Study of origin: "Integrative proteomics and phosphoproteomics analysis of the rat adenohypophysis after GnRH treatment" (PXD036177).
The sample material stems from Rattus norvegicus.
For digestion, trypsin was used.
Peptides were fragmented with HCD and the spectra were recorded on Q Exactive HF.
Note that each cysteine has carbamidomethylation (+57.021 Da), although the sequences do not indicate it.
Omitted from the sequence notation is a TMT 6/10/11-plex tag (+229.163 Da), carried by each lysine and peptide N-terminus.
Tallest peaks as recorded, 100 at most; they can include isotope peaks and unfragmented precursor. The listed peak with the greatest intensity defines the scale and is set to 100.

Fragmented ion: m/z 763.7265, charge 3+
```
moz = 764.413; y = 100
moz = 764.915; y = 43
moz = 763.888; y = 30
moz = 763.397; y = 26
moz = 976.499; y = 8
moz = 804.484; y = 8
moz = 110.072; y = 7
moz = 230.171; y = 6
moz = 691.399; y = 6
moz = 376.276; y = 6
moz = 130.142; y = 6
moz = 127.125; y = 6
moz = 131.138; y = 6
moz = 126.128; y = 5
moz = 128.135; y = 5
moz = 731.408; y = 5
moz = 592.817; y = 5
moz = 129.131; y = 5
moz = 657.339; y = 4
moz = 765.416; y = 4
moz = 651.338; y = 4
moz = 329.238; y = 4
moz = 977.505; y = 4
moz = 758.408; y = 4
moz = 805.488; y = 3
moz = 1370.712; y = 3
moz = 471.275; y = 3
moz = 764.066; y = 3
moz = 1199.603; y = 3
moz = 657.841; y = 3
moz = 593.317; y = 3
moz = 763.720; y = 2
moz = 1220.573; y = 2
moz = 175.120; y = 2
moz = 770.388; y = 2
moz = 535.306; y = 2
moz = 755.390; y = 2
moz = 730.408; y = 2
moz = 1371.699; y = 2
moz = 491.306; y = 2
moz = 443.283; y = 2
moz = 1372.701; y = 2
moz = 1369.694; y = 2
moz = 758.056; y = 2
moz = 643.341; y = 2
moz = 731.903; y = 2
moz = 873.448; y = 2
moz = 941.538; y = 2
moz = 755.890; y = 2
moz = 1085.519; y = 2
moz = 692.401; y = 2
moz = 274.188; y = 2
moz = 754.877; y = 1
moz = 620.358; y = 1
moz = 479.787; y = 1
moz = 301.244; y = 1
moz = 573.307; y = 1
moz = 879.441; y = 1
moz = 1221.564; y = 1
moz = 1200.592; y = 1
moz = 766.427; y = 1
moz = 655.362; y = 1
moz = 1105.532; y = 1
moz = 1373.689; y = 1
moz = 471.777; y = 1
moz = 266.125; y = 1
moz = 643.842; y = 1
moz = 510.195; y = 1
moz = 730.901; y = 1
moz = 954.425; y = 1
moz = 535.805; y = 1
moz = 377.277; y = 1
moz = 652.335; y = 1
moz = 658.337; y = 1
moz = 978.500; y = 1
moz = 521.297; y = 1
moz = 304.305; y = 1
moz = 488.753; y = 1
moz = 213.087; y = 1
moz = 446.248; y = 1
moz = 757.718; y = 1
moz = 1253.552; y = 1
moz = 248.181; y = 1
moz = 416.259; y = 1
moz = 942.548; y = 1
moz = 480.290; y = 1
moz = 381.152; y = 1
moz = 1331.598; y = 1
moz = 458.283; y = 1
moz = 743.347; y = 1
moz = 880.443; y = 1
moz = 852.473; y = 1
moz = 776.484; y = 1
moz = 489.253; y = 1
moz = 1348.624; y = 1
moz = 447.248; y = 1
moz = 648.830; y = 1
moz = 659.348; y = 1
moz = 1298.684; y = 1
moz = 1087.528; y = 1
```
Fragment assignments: [(376.276, "y1 +K"), (491.306, "y2 +D"), (651.338, "y3 +C"), (879.441, "y5 +DI"), (976.499, "y6 +P"), (488.753, "y6^2+"), (1105.532, "y7 +E"), (1220.573, "y8 +D"), (1348.624, "y9 +Q"), (743.347, "y10^2+ +H"), (521.297, "b2 +YQ"), (620.358, "b3 +V"), (691.399, "b4 +A"), (804.484, "b5 +I"), (941.538, "b6 +H"), (471.275, "b6^2+"), (535.306, "b7^2+ +Q"), (592.817, "b8^2+ +D"), (657.339, "b9^2+ +E"), (1087.528, "y7-H2O"), (1331.598, "y9-NH3"), (648.830, "b9-NH3^2+"), (754.877, "b11-NH3^2+"), (776.484, "a5"), (757.718, "precursor-H2O^3+"), (758.056, "precursor-NH3^3+"), (213.087, "internal-PD"), (266.125, "internal-HQ"), (381.152, "internal-HQD"), (510.195, "internal-HQDE"), (110.072, "imm H"), (230.171, "cleaved tag"), (126.128, "tag reporter"), (127.125, "tag reporter"), (128.135, "tag reporter"), (129.131, "tag reporter"), (130.142, "tag reporter"), (131.138, "tag reporter"), (377.277, "y1 M+1"), (471.777, "b6^2+ M+1"), (489.253, "y6^2+ M+1"), (535.805, "b7^2+ M+1"), (593.317, "b8^2+ M+1"), (657.841, "b9^2+ M+1"), (658.337, "b9^2+ M+2"), (692.401, "b4 M+1"), (805.488, "b5 M+1"), (880.443, "y5 M+1"), (942.548, "b6 M+1"), (977.505, "y6 M+1"), (978.500, "y6 M+2")]
First choice: YQVAIHQDEPDICDK
Est. probability: 99%
Modifications: only the fixed ones
Molecular formula: C94[13C]8H159N23[15N]2O32S
Calculated monoisotopic mass: 2288.1513 Da
Intensity explained: 33%
Taxon: Rattus norvegicus
Measured neutral mass: 2288.158 Da
Probable co-eluting peptide: VNPDDVGGEALGR (2+), giving y1 175.120, y4 416.259, b2 443.283, b4 655.362, y7 659.348, b5 770.388, y9 873.448, y11 1085.519